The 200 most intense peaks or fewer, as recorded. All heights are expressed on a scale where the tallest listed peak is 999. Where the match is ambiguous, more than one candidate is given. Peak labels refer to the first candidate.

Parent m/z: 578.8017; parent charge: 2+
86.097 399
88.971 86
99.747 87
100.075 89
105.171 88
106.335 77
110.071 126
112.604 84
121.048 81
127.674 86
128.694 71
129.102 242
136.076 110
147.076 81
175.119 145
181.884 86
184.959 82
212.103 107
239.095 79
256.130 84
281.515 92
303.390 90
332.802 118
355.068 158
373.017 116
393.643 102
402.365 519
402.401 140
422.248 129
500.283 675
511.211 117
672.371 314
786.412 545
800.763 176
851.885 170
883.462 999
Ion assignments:
* 175.119 = y1 +R
* 500.283 = y4 +PVE
* 672.371 = y6 +AT
* 786.412 = y7 +N
* 883.462 = y8 +P
* 256.130 = b3-18
* 212.103 = internal PN
Suggested sequence: ATTPNATPVER, probability 0.99
PTMs: none
Formula: C48H81N15O18
Calculated mass: 1155.5884 Da
Precursor mass error: +0.4 ppm
Bond coverage: 5 of 10
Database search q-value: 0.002
Precursor neutral mass: 1155.589 Da

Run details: Organism(s): Schistosoma mansoni. Sample conditions: material: esophageal fragment of adult worm; time: adult, 45 days after mouse infection. The protease used was trypsin. The mass spectrometer was Q Exactive HF.